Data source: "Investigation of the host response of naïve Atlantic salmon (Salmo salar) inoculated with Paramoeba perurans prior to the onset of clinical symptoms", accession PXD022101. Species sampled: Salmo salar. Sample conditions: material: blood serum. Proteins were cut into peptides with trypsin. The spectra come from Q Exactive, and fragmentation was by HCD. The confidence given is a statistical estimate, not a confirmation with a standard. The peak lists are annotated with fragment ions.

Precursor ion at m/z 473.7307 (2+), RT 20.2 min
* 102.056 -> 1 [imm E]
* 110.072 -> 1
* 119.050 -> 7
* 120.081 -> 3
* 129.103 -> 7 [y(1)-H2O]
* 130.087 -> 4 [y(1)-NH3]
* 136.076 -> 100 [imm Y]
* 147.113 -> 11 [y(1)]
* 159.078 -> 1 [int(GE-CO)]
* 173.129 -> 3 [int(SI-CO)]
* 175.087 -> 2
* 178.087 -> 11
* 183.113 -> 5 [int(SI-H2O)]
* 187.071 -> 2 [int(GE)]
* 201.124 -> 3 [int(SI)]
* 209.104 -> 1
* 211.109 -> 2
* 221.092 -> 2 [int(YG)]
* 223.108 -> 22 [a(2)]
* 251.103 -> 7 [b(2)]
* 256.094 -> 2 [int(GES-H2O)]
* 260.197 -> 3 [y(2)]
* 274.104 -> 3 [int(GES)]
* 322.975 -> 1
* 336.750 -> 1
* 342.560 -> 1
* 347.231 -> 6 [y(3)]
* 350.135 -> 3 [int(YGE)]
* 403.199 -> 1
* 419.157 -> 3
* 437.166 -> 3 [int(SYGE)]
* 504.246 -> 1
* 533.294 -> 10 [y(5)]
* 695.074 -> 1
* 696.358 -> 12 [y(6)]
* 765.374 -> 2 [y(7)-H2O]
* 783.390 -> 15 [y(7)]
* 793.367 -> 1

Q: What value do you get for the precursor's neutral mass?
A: Taking the proton mass 1.00728 off the m/z and then multiplying by 2 gives 945.447 Da.

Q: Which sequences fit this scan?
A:
1) YSYGESIK (almost certain)